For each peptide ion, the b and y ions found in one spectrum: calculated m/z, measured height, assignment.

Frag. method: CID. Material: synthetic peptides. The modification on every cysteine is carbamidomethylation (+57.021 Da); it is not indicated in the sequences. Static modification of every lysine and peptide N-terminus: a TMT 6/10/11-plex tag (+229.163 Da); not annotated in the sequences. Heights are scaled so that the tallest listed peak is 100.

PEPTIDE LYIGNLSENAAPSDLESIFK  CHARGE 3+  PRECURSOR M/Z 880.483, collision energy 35
343.2543,15 (b1)
376.2757,42 (y1)
426.7551,2 (y5^2)
483.2971,5 (y6^2)
506.3176,5 (b2)
523.3442,100 (y2)
540.8105,2 (y7^2)
584.3266,2 (y8^2)
619.4017,11 (b3)
632.8530,39 (y9^2)
636.4282,16 (y3)
668.3715,16 (y10^2)
676.4232,7 (b4)
703.8901,5 (y11^2)
723.4603,21 (y4)
760.9116,7 (y12^2)
790.4661,18 (b5)
825.4328,10 (y13^2)
852.5028,50 (y5)
868.9489,15 (y14^2)
903.5501,15 (b6)
925.4909,5 (y15^2)
965.5869,7 (y6)
982.5123,10 (y16^2)
990.5822,6 (b7)
1011.0231,6 (y17^2)
1067.5651,2 (y18^2)
1080.6139,6 (y7)
1119.6248,12 (b8)
1149.0968,16 (y19^2)
1167.6459,4 (y8)
1233.6677,9 (b9)
1264.6986,47 (y9)
1304.7048,20 (b10)
1335.7357,10 (y10)
1375.7419,66 (b11)
1520.8158,1 (y12)
1559.8267,2 (b13)

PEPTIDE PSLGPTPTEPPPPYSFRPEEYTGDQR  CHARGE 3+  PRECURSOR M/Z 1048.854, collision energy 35
303.1775,4 (y2)
414.2550,3 (b2)
499.2147,2 (y8^2)
527.3391,4 (b3)
584.3605,4 (b4)
699.3259,1 (y11^2)
739.3369,2 (y6)
742.8419,1 (y12^2)
782.4610,5 (b6)
868.3795,3 (y7)
921.4263,2 (y15^2)
969.9527,2 (y16^2)
980.5614,2 (b8)
997.4221,3 (y8)
1018.4791,26 (y17^2)
1026.0436,5 (b17^2)
1074.5699,1 (b18^2)
1094.4749,4 (y9)
1109.6040,24 (b9)
1139.0913,6 (b19^2)
1182.0505,6 (y20^2)
1203.6125,2 (b20^2)
1281.1008,10 (y22^2)
1309.6116,14 (y23^2)
1366.1536,3 (y24^2)
1409.6696,1 (y25^2)
1421.6923,100 (b24^2)
1485.7216,4 (b25^2)

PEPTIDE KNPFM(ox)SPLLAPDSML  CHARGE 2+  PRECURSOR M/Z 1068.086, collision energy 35
562.2542,29 (y5)
587.4281,9 (b1)
633.2913,14 (y6)
638.8599,2 (b7^2)
695.4019,30 (b8^2)
701.4710,15 (b2)
746.3753,3 (y7)
751.9439,73 (b9^2)
787.4625,100 (b10^2)
798.5238,1 (b3)
893.5023,24 (b12^2)
937.0183,11 (b13^2)
945.5922,12 (b4)
956.5121,11 (y9)
1002.5386,26 (b14^2)
1043.5442,4 (y10)
1092.6276,9 (b5)
1179.6597,12 (b6)
1389.7965,12 (b8)
1434.7007,3 (y13)
1502.8805,28 (b9)
1548.7437,1 (y14)
1573.9176,44 (b10)

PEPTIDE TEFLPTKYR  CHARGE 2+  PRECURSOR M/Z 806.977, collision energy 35
331.2179,11 (b1)
338.1823,3 (y2)
447.2740,3 (y5^2)
460.2605,39 (b2)
503.8160,4 (y6^2)
577.3502,12 (y7^2)
607.3289,49 (b3)
638.3893,7 (b7^2)
641.8715,3 (y8^2)
695.4402,4 (y3)
720.4130,92 (b4)
796.4879,3 (y4)
893.5406,100 (y5)
918.5134,2 (b6)
1006.6247,26 (y6)
1153.6931,47 (y7)
1275.7712,3 (b7)
1282.7357,25 (y8)
1438.8346,21 (b8)

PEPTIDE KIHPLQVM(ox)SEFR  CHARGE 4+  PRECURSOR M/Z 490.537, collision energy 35
279.8619,2 (b3^3)
312.2128,6 (b4^3)
322.1874,21 (y2)
343.1523,4 (y5^2)
349.9075,13 (b5^3)
350.7597,6 (b2^2)
392.6866,97 (y6^2)
419.2892,83 (b3^2)
425.6165,37 (b7^3)
451.2299,4 (y3)
456.7158,10 (y7^2)
467.8156,5 (b4^2)
474.6283,100 (b8^3)
503.6389,3 (b9^3)
524.3576,47 (b5^2)
538.2620,23 (y4)
546.6531,13 (b10^3)
561.7842,31 (y9^2)
587.4281,2 (b1)
588.3869,44 (b6^2)
637.9211,15 (b7^2)
685.2974,21 (y5)
686.8557,2 (y11^2)
711.4388,4 (b8^2)
784.3658,16 (y6)
912.4244,14 (y7)

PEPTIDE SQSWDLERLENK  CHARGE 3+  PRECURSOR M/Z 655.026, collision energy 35
317.2022,3 (b1)
376.2757,7 (y1)
445.2608,30 (b2)
490.3187,21 (y2)
509.2982,1 (y6^2)
532.2928,4 (b3)
565.8402,100 (y7^2)
616.3171,16 (b8^2)
619.3613,26 (y3)
623.3536,6 (y8^2)
672.8591,2 (b9^2)
716.3933,2 (y9^2)
718.3721,4 (b4)
732.4453,12 (y4)
737.3804,21 (b10^2)
759.9093,6 (y10^2)
794.4019,8 (b11^2)
823.9386,5 (y11^2)
833.3991,62 (b5)
888.5464,2 (y5)
946.4832,6 (b6)
1075.5258,7 (b7)

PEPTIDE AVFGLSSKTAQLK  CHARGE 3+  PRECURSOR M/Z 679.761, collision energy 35
301.2073,48 (b1)
376.2757,47 (y1)
400.2757,46 (b2)
489.3598,33 (y2)
547.3442,30 (b3)
573.8842,13 (y6^2)
604.3656,24 (b4)
617.4184,77 (y3)
624.8895,73 (b8^2)
660.9162,51 (y8^2)
688.4555,34 (y4)
710.9318,53 (b10^2)
717.4497,40 (b5)
745.9689,58 (y10^2)
774.9611,100 (b11^2)
789.5032,41 (y5)
804.4817,15 (b6)
819.5032,75 (y11^2)
831.5032,31 (b12^2)
869.0374,72 (y12^2)
891.5137,4 (b7)
1146.7611,2 (y6)
1233.7931,3 (y7)
1248.7716,2 (b8)
1320.8251,4 (y8)
1349.8193,1 (b9)
1420.8564,2 (b10)
1433.9092,1 (y9)
1490.9307,1 (y10)
1548.9150,2 (b11)

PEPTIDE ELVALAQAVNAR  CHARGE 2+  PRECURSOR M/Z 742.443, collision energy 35
246.1561,2 (y2)
359.2128,58 (b1)
360.1990,10 (y3)
459.2674,6 (y4)
472.2969,63 (b2)
530.3045,15 (y5)
563.3406,1 (y11^2)
571.3653,69 (b3)
642.4024,80 (b4)
658.3631,16 (y6)
729.4002,40 (y7)
755.4865,48 (b5)
826.5236,33 (b6)
842.4843,46 (y8)
913.5214,100 (y9)
954.5822,22 (b7)
1012.5898,58 (y10)
1025.6193,20 (b8)
1124.6876,15 (b9)
1125.6738,57 (y11)
1238.7306,6 (b10)
1309.7677,11 (b11)

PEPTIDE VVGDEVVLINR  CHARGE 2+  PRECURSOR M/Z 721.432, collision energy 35
289.1619,3 (y2)
329.2386,66 (b1)
402.2459,7 (y3)
428.3070,28 (b2)
485.3285,8 (b3)
507.7826,1 (y9^2)
515.3300,12 (y4)
557.3168,2 (y10^2)
600.3555,100 (b4)
614.3984,11 (y5)
729.3980,20 (b5)
828.4664,31 (b6)
842.5094,54 (y7)
927.5349,33 (b7)
957.5364,7 (y8)
1014.5579,29 (y9)
1040.6189,21 (b8)
1113.6262,29 (y10)
1153.7030,7 (b9)
1267.7460,9 (b10)